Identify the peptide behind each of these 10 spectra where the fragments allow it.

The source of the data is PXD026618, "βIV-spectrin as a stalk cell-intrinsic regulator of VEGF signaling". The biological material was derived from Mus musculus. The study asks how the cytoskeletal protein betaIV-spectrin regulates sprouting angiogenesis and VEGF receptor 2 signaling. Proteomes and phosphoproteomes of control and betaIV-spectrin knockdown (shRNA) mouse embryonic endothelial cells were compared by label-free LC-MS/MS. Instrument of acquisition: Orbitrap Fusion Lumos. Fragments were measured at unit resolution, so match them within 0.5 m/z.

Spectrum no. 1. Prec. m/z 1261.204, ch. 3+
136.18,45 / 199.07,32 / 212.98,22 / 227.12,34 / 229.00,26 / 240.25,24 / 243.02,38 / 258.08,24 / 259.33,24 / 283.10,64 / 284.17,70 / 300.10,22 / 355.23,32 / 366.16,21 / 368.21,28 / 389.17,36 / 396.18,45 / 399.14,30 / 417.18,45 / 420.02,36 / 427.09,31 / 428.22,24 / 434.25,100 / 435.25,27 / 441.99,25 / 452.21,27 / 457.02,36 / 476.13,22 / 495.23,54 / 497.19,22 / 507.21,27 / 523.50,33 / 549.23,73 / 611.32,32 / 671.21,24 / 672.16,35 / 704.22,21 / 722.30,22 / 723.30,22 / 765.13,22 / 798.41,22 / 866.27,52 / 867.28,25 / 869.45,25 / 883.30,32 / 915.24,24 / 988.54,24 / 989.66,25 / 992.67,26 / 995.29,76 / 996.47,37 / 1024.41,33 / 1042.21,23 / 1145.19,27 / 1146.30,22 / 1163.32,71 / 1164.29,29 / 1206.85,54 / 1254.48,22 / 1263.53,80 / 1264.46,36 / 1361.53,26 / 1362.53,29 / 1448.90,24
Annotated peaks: no assignments
Possible sequences: no confident match

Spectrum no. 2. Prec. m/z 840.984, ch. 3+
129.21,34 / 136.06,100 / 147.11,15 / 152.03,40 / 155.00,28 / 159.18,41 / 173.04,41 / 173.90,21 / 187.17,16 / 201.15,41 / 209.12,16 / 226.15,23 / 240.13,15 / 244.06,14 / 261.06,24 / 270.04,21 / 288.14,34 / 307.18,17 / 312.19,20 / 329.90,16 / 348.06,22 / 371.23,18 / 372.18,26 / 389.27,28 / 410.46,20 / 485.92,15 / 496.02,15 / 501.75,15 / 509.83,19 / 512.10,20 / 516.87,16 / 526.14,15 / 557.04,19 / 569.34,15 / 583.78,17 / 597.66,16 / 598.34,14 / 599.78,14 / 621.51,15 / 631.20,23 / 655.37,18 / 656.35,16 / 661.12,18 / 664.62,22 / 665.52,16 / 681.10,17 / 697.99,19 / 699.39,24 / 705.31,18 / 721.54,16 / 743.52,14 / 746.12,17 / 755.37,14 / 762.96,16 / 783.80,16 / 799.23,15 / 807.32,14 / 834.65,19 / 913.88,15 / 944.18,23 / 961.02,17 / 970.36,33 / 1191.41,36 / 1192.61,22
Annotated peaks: 147.11 y1+; 261.06 y2+; 389.27 y3+; 631.20 y5+; 746.12 y6+; 1191.41 y11+; 664.62 y12++; 201.15 b2+; 288.14 b3+; 129.21 y1-H2O+; 244.06 y2-NH3+; 371.23 y3-H2O+; 372.18 y3-NH3+; 270.04 b3-H2O+; 173.04 a2+
Possible sequences:
1. AESVS(ph)S(ph)DEEVHGSVDSDNQQNK - tentative, 45%
2. AES(ph)VS(ph)SDEEVHGSVDSDNQQNK - doubtful, 15%
3. AESVS(ph)SDEEVHGS(ph)VDSDNQQNK - doubtful, 10%
4. AESVSS(ph)DEEVHGS(ph)VDSDNQQNK - doubtful, 10%

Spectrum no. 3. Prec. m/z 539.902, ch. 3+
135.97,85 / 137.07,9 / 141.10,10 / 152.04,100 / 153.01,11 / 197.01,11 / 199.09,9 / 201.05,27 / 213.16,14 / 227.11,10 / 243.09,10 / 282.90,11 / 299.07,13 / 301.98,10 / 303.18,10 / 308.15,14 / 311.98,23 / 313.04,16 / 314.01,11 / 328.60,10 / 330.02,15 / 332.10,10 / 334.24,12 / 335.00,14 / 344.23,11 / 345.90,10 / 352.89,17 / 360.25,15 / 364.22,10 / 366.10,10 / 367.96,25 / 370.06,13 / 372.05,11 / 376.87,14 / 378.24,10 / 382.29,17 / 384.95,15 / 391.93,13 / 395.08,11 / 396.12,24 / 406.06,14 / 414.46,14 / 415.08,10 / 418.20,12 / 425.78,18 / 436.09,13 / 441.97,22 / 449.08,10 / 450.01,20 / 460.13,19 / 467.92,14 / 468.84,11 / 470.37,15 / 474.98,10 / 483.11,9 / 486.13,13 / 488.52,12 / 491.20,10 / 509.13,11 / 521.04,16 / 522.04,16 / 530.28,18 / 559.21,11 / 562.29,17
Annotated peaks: no assignments
Possible sequences: unassigned

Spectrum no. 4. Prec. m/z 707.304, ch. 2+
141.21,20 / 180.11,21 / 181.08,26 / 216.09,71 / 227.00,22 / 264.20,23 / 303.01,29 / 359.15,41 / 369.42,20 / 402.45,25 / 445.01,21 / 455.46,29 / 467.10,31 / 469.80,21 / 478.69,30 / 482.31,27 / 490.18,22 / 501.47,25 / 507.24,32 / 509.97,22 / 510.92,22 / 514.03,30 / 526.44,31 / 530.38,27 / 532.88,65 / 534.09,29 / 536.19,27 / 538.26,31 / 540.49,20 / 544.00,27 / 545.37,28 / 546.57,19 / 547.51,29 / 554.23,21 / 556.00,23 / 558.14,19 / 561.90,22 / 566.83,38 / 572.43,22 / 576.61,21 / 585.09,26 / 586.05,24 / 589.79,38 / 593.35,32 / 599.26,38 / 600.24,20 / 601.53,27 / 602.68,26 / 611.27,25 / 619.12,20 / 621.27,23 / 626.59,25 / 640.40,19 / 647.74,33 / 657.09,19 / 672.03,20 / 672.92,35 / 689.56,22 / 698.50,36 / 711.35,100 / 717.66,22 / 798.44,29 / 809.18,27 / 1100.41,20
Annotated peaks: 359.15 y3+; 526.44 y4+; 809.18 y7+; 216.09 b2+; 303.01 b3+; 711.35 y7-H3PO4+; 798.44 y8-H3PO4+; 507.24 y10-H3PO4++; 1100.41 y11-H3PO4+; 490.18 a5+; 698.50 p-H2O++
Possible sequences:
1. SQSQSSPSVS(ph)PSR - leaning, 80%
2. SQSQSSPS(ph)VSPSR - doubtful, 15%
Species: Mus musculus

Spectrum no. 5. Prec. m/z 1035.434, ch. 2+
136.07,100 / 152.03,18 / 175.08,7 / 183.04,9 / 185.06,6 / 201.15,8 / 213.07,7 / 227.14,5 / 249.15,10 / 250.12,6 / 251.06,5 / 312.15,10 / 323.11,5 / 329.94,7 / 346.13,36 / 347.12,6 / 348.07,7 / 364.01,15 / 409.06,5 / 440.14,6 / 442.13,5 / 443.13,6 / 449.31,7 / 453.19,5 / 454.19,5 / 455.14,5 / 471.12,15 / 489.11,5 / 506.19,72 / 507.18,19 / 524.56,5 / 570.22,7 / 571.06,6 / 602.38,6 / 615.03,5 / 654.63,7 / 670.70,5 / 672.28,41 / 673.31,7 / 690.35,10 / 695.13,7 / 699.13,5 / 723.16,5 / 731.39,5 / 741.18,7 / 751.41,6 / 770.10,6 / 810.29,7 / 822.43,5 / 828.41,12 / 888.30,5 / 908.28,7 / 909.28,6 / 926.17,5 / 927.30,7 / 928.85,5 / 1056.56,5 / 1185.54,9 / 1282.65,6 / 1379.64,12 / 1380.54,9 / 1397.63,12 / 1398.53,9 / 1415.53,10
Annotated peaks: 175.08 y1+; 312.15 y2+; 409.06 y3+; 506.19 y4+; 201.15 b2+; 364.01 b3+; 1397.63 b12+; 672.28 y6-H3PO4+; 183.04 b2-H2O+; 346.13 b3-H2O+; 1282.65 b11-H2O+; 1379.64 b12-H2O+; 449.31 a4+; 136.07 immonium Y; 507.18 y4+ isotope; 1380.54 b12-H2O+ isotope
Possible sequences:
1. ISYIPDEEVSS(ph)PS(ph)PPHR - fairly confident, 95%
Theoretical neutral mass: 2068.8544 Da; Species: Mus musculus

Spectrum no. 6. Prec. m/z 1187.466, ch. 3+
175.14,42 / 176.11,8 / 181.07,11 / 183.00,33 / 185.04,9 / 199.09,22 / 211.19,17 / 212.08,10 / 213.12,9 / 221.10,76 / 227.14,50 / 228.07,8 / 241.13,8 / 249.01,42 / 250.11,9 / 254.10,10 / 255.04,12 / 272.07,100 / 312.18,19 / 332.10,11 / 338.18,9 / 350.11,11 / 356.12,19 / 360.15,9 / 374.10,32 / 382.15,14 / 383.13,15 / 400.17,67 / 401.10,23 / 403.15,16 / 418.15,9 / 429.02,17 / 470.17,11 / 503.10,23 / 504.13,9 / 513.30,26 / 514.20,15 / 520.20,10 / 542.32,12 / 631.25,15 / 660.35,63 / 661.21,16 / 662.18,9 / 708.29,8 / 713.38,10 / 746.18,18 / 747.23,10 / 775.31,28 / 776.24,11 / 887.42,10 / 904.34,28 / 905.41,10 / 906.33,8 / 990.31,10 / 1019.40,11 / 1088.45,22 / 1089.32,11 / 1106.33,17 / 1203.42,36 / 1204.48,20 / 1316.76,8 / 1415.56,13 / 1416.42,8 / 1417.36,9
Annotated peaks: 175.14 y1+; 272.07 y2+; 400.17 y3+; 513.30 y4+; 660.35 y5+; 775.31 y6+; 904.34 y7+; 1019.40 y8+; 249.01 b2+; 350.11 b3+; 254.10 y2-H2O+; 255.04 y2-NH3+; 382.15 y3-H2O+; 383.13 y3-NH3+; 1088.45 y9-H3PO4+; 1203.42 y10-H3PO4+; 332.10 b3-H2O+; 542.32 b5-H2O+; 221.10 a2+; 401.10 y3+ isotope; 661.21 y5+ isotope; 776.24 y6+ isotope; 1089.32 y9-H3PO4+ isotope; 1204.48 y10-H3PO4+ isotope
Possible sequences:
1. TFTPLPEFEQDEDDGEVT(ph)EDS(ph)DEDFIQPR - tentative, 60%
2. TFT(ph)PLPEFEQDEDDGEVT(ph)EDSDEDFIQPR - doubtful, 15%
3. TFT(ph)PLPEFEQDEDDGEVTEDS(ph)DEDFIQPR - doubtful, 10%
Species: Mus musculus

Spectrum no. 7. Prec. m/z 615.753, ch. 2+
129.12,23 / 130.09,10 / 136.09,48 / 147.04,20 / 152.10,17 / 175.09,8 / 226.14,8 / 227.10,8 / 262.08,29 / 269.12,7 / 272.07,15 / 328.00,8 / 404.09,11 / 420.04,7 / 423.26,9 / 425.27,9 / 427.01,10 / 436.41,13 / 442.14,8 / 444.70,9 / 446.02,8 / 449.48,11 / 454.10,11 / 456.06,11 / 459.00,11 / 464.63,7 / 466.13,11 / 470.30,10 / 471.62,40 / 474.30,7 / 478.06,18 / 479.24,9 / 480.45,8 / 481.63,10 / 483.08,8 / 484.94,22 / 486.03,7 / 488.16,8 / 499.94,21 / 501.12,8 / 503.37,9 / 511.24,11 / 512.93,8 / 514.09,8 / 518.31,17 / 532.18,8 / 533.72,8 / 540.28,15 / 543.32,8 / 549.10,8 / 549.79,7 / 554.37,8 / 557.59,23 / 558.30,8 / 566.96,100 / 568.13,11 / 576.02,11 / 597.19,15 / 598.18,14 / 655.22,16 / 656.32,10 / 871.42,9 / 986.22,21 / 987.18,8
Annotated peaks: 147.04 y1+; 262.08 y2+; 478.06 y4+; 464.63 y8-H2O++; 454.10 b4-NH3+; 540.28 b5-H3PO4+; 655.22 b6-H3PO4+; 871.42 b8-H3PO4+; 986.22 b9-H3PO4+; 129.12 a1+ or y1-H2O+; 566.96 p-H3PO4++; 987.18 b9-H3PO4+ isotope
Possible sequences:
1. RKADS(ph)DSEDK - confident, 98%
Theoretical neutral mass: 1229.4925 Da; Species: Mus musculus

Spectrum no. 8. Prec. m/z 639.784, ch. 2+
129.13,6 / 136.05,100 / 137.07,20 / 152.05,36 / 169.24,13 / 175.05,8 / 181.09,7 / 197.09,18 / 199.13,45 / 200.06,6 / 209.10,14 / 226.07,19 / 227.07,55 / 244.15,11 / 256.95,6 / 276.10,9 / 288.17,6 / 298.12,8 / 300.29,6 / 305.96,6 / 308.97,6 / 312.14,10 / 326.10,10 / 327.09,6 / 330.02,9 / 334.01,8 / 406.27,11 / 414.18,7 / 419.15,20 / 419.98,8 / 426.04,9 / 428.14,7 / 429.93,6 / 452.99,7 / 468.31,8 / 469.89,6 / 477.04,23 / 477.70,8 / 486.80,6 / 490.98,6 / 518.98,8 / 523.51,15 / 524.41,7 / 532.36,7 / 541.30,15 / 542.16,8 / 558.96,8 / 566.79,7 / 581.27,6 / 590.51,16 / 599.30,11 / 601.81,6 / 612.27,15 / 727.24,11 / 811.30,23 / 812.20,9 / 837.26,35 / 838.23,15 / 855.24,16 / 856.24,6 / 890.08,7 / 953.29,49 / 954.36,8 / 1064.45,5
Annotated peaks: 244.15 y2+; 727.24 y6+; 953.29 y8+; 477.04 y8++; 197.09 b2+; 326.10 b3+; 129.13 y1-H2O+; 226.07 y2-H2O+; 227.07 y2-NH3+; 414.18 y4-H3PO4+; 855.24 y8-H3PO4+; 428.14 y8-H3PO4++; 1064.45 y9-H2O+; 541.30 y10-H3PO4++; 169.24 a2+; 298.12 a3+; 954.36 y8+ isotope
Possible sequences:
1. VPEPESQTS(ph)PK - leaning, 80%
2. VPEPESQT(ph)SPK - doubtful, 15%
Species: Mus musculus

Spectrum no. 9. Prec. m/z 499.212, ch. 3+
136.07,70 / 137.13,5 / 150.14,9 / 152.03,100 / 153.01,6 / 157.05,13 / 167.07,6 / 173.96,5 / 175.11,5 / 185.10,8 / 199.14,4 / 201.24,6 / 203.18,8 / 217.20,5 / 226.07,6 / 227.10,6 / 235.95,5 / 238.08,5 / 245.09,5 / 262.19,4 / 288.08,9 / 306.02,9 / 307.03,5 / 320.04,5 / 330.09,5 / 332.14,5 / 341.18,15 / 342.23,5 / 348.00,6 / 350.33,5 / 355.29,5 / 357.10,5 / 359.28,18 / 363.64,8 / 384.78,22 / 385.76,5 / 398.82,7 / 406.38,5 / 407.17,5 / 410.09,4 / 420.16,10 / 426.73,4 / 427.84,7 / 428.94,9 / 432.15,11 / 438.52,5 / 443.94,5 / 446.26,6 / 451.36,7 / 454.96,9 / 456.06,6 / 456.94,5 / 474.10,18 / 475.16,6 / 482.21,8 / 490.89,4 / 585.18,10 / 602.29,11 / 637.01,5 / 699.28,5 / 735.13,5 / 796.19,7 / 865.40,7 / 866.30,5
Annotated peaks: 359.28 y3+; 474.10 y4+; 602.29 y5+; 482.21 y8++; 185.10 b2+; 332.14 b3+; 446.26 b4+; 585.18 y5-NH3+; 384.78 y7-H3PO4++; 865.40 y8-H3PO4+; 157.05 a2+ or y1-H2O+; 341.18 y3-H2O+ or y6-H2O++; 475.16 y4+ isotope
Possible sequences:
1. SPFNSPS(ph)PQDSPR - leaning, 80%
2. SPFNS(ph)PSPQDSPR - doubtful, 15%
Species: Mus musculus

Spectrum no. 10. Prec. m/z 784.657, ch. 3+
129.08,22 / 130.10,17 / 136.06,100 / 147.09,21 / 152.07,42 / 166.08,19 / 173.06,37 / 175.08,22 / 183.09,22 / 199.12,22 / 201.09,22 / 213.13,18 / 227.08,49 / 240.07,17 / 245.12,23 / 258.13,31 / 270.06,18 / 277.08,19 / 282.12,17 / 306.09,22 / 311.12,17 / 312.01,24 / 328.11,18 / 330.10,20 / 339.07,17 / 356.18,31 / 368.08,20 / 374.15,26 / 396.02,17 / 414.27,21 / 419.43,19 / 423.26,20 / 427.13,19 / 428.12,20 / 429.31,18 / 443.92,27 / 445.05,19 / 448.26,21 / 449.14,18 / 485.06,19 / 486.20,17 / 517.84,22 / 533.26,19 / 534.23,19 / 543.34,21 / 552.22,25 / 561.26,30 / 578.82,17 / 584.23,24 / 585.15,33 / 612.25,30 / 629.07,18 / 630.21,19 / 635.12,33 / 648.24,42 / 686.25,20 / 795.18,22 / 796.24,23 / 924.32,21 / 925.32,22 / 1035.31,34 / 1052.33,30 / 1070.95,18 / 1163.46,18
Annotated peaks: 147.09 y1+; 423.26 y3+; 552.22 y4+; 796.24 y6+; 924.32 y7+; 1052.33 y8+; 201.09 b2+; 129.08 y1-H2O+; 1035.31 y8-NH3+; 1163.46 y9-NH3+; 183.09 b2-H2O+; 270.06 b3-H2O+; 561.26 b6-H2O+; 648.24 b7-H3PO4+; 173.06 a2+
Possible sequences:
1. SLSSGFS(ph)PEEAQQQDEEFEK - doubtful, 35%
2. SLS(ph)SGFSPEEAQQQDEEFEK - doubtful, 35%
3. SLSS(ph)GFSPEEAQQQDEEFEK - doubtful, 10%
4. S(ph)LSSGFSPEEAQQQDEEFEK - doubtful, 5%
Species: Mus musculus